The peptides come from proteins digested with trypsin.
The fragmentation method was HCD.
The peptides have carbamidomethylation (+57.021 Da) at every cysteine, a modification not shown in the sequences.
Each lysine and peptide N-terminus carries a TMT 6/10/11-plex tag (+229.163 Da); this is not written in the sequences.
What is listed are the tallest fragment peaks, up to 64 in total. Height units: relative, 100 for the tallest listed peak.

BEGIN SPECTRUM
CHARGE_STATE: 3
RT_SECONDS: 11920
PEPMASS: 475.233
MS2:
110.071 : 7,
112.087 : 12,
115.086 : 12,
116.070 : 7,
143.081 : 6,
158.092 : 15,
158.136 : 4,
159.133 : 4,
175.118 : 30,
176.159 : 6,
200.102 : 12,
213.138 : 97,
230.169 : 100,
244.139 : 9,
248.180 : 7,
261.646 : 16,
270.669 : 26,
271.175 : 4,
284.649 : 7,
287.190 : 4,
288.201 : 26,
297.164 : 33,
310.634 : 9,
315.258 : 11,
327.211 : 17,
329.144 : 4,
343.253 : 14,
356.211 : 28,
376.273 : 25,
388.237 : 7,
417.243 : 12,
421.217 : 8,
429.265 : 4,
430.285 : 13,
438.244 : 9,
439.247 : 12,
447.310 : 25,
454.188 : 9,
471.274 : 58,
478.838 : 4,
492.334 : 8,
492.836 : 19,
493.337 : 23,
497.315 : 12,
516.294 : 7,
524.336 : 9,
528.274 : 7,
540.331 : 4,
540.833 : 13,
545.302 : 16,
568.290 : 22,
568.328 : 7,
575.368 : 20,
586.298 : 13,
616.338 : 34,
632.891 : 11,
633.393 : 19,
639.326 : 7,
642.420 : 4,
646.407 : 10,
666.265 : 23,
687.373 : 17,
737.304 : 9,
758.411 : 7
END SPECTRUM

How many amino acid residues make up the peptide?
Length: 11 residues.

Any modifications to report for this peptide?
Yes. Modification(s): phosphorylation on S2.

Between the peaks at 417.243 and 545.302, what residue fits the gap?
For a gap of 128.059, the match is glutamine (Q), with residue mass 128.059.

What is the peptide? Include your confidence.
GS(ph)PDAAAQELR
Posterior probability: 0.99

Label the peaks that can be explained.
- 112.087: imm R-NH3
- 158.092: y1-NH3
- 175.118: y1
- 230.169: intact tag
- 271.175: y2-NH3
- 287.190: b1
- 288.201: y2
- 329.144: AQE internal
- 356.211: b2-H3PO4
- 417.243: y3
- 454.188: b2
- 528.274: y4-NH3
- 545.302: y4
- 568.290: b4-H3PO4
- 616.338: y5
- 639.326: b5-H3PO4
- 666.265: b4
- 687.373: y6
- 737.304: b5
- 758.411: y7

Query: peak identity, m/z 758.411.
The ion observed at m/z 758.411 is y7. It represents the last 7 residues (AAAQELR), charge 1+.